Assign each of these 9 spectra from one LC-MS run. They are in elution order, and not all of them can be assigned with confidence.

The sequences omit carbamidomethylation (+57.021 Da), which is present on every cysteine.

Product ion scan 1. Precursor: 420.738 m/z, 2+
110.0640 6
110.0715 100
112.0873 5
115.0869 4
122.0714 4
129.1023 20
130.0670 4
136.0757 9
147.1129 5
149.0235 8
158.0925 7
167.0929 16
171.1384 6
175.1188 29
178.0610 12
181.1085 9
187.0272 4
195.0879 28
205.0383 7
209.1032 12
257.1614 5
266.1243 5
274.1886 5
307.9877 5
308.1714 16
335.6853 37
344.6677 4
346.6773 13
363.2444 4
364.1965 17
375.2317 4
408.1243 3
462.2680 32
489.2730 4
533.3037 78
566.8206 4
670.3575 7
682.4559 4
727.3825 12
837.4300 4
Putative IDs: {"IGHASTVR": 0.99}
Modifications: none; Theoretical neutral mass: 839.4613 Da; Matched intensity: 76%; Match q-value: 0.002; Peptide ends: one end was not made by the enzyme
Marked peaks: 110.0715 -> imm H; 112.0873 -> imm R-NH3; 158.0925 -> y1-NH3; 167.0929 -> internal GH-CO; 175.1188 -> y1; 181.1085 -> internal HA-CO; 195.0879 -> internal GH; 209.1032 -> internal HA; 257.1614 -> y2-NH3; 266.1243 -> internal GHA; 274.1886 -> y2; 308.1714 -> b3; 335.6853 -> y6^2; 364.1965 -> y7^2; 375.2317 -> y3; 462.2680 -> y4; 533.3037 -> y5; 670.3575 -> y6; 727.3825 -> y7

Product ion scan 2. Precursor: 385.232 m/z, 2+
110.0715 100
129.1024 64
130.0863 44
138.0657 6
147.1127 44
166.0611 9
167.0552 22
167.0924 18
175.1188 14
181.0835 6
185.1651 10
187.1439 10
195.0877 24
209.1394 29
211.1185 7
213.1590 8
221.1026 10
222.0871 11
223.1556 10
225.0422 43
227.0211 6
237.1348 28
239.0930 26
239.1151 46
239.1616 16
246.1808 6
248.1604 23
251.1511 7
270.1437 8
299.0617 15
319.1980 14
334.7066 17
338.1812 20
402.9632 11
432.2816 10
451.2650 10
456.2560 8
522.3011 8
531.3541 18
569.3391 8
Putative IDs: {"THVLATK": 0.99}
Modifications: none; Theoretical neutral mass: 768.4494 Da; Matched intensity: 64%; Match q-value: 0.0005; Peptide ends: one end was not made by the enzyme
Marked peaks: 110.0715 -> imm H; 129.1024 -> y1-H2O; 130.0863 -> y1-NH3; 147.1127 -> y1; 185.1651 -> internal VL-CO; 209.1394 -> internal HV-CO; 211.1185 -> a2; 213.1590 -> internal VL; 221.1026 -> b2-H2O; 237.1348 -> internal HV; 239.1151 -> b2; 248.1604 -> y2; 319.1980 -> y3; 334.7066 -> y6^2; 338.1812 -> b3; 432.2816 -> y4; 451.2650 -> b4; 522.3011 -> b5; 531.3541 -> y5

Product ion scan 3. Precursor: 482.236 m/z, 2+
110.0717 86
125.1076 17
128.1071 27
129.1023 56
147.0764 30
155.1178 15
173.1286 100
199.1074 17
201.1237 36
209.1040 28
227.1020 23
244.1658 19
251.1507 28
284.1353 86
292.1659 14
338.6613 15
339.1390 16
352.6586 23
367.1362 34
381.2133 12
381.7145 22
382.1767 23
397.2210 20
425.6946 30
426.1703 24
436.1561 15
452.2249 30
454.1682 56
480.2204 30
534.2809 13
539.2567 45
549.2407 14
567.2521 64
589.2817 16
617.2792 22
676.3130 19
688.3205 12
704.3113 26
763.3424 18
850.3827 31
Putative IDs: {"LSGGDHIHAG": 0.99}
Modifications: none; Theoretical neutral mass: 962.4570 Da; Matched intensity: 58%; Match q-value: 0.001; Protein's organism: Arabidopsis thaliana; Peptide ends: one end was not made by the enzyme
Marked peaks: 110.0717 -> imm H; 147.0764 -> y2; 173.1286 -> a2; 201.1237 -> b2; 209.1040 -> internal HA; 251.1507 -> internal HI; 284.1353 -> y3; 367.1362 -> internal GGDH; 382.1767 -> y8^2; 397.2210 -> y4; 425.6946 -> y9^2; 534.2809 -> y5; 539.2567 -> a6; 549.2407 -> b6-H2O; 567.2521 -> b6; 688.3205 -> y7-H2O; 763.3424 -> y8; 850.3827 -> y9

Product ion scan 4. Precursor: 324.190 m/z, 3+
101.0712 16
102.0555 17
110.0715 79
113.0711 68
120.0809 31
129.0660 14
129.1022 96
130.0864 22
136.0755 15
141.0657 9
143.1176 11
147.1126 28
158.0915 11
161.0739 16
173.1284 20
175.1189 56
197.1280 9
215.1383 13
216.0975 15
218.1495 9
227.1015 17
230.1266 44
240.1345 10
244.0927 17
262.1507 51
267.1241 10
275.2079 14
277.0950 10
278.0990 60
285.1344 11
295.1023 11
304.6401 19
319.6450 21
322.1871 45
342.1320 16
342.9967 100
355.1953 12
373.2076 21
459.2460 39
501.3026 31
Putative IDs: {"VGAELKPEK": 0.70}
Marked peaks: 102.0555 -> imm E; 129.1022 -> a2; 130.0864 -> y1-NH3; 147.1126 -> y1; 355.1953 -> y3-H2O; 373.2076 -> y3; 501.3026 -> y4

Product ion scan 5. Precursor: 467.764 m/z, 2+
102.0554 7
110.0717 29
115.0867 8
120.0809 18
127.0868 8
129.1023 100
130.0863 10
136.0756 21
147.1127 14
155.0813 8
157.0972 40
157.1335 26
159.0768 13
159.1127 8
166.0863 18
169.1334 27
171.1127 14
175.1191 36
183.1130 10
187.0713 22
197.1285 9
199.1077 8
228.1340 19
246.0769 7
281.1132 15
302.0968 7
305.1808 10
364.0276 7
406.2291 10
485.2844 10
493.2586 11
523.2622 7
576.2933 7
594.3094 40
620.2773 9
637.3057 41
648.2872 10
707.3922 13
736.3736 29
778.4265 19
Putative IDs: {"GVAITSTGTK": 0.99}
Modifications: none; Theoretical neutral mass: 933.5131 Da; Matched intensity: 44%; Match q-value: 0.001; Peptide ends: one end was not made by the enzyme
Marked peaks: 129.1023 -> a2; 130.0863 -> y1-NH3; 147.1127 -> y1; 157.0972 -> b2; 159.0768 -> internal TG; 171.1127 -> internal VA; 228.1340 -> b3; 305.1808 -> y3; 406.2291 -> y4; 493.2586 -> y5; 576.2933 -> y6-H2O; 594.3094 -> y6; 707.3922 -> y7; 778.4265 -> y8

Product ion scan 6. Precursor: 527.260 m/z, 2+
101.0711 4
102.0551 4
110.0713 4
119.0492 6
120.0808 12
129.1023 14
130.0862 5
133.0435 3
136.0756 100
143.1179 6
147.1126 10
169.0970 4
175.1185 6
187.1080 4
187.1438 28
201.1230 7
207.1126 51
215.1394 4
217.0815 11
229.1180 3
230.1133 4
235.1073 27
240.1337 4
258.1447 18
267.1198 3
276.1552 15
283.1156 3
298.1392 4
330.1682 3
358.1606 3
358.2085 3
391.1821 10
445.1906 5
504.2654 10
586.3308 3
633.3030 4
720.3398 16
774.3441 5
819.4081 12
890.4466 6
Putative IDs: {"YAVSELDEK": 0.99}
Modifications: none; Theoretical neutral mass: 1052.5026 Da; Matched intensity: 77%; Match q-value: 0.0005; Protein's organism: Arabidopsis thaliana; Peptide ends: one end was not made by the enzyme
Marked peaks: 102.0551 -> imm E; 129.1023 -> y1-H2O; 130.0862 -> y1-NH3; 136.0756 -> imm Y; 147.1126 -> y1; 169.0970 -> internal VS-H2O; 187.1080 -> internal VS; 201.1230 -> internal LD-CO; 207.1126 -> a2; 217.0815 -> internal SE; 229.1180 -> internal LD; 235.1073 -> b2; 258.1447 -> y2-H2O; 276.1552 -> y2; 330.1682 -> internal SEL; 358.1606 -> internal ELD; 391.1821 -> y3; 445.1906 -> internal SELD; 504.2654 -> y4; 633.3030 -> y5; 720.3398 -> y6; 819.4081 -> y7; 890.4466 -> y8

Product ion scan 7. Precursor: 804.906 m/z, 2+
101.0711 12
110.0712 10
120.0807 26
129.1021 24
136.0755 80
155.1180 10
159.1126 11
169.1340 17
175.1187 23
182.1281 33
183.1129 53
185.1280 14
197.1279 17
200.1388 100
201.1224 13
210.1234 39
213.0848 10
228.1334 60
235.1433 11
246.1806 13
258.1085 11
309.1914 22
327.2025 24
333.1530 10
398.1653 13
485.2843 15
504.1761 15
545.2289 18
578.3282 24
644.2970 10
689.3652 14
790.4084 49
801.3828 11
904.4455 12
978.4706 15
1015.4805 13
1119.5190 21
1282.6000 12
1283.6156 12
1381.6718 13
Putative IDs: {"QVVYSQNPDANFVK": 0.90}
Modifications: none; Theoretical neutral mass: 1607.7944 Da; Matched intensity: 62%; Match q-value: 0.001; Peptide ends: one end was not made by the enzyme
Marked peaks: 101.0711 -> a1; 120.0807 -> imm F; 129.1021 -> y1-H2O; 136.0755 -> imm Y; 200.1388 -> a2; 210.1234 -> b2-H2O; 213.0848 -> internal PD; 228.1334 -> b2; 246.1806 -> y2; 309.1914 -> b3-H2O; 327.2025 -> b3; 333.1530 -> internal ANF; 398.1653 -> internal NPDA; 578.3282 -> y5; 790.4084 -> y7; 801.3828 -> b7-H2O; 904.4455 -> y8; 1015.4805 -> y9-NH3; 1282.6000 -> y11; 1381.6718 -> y12

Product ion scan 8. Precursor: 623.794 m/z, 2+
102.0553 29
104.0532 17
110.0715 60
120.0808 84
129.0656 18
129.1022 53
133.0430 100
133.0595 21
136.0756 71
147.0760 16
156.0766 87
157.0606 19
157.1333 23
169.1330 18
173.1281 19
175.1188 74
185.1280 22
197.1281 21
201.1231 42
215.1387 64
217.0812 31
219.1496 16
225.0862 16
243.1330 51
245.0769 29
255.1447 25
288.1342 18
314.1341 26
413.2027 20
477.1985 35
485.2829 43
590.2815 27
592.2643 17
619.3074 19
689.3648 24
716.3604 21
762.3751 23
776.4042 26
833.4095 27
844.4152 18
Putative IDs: {"IECPSYELVH": 0.55}
Marked peaks: 102.0553 -> imm E; 110.0715 -> imm H; 133.0430 -> imm C(cam); 136.0756 -> imm Y; 156.0766 -> y1; 215.1387 -> a2; 243.1330 -> b2; 255.1447 -> y2; 477.1985 -> internal PSYE; 590.2815 -> internal PSYEL; 844.4152 -> y7

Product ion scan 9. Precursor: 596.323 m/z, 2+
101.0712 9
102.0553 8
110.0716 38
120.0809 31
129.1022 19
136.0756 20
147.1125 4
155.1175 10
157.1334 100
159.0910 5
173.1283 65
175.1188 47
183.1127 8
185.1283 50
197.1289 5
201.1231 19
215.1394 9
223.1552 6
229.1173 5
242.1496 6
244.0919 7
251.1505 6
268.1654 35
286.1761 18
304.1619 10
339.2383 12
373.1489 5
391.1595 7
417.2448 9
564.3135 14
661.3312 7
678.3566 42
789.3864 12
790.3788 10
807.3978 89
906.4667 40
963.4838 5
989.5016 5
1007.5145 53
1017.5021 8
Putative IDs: {"ALTVENFLER": 0.99}
Modifications: none; Theoretical neutral mass: 1190.6295 Da; Matched intensity: 83%; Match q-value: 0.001; Peptide ends: one end was not made by the enzyme
Marked peaks: 102.0553 -> imm E; 120.0809 -> imm F; 157.1334 -> a2; 173.1283 -> internal TV-CO; 175.1188 -> y1; 183.1127 -> internal TV-H2O; 185.1283 -> b2; 197.1289 -> internal LT-H2O; 201.1231 -> internal TV; 215.1394 -> internal LT; 229.1173 -> internal VE; 244.0919 -> internal EN; 268.1654 -> b3-H2O; 286.1761 -> b3; 304.1619 -> y2; 373.1489 -> internal ENF-H2O; 391.1595 -> internal ENF; 417.2448 -> y3; 564.3135 -> y4; 661.3312 -> y5-NH3; 678.3566 -> y5; 789.3864 -> y6-H2O; 790.3788 -> y6-NH3; 807.3978 -> y6; 906.4667 -> y7; 989.5016 -> y8-H2O; 1007.5145 -> y8

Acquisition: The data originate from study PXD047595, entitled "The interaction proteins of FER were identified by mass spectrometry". This sample is of Arabidopsis thaliana origin. Bead-bound IP proteins denatured in GdmCl, filter-aided (10 kDa) trypsin digestion, C18 StageTip desalting; nano-LC C18 90 min gradient on Q Exactive Plus, top-20 DDA HCD. Digestion enzyme: trypsin. Instrument: Q Exactive Plus; fragmentation: HCD.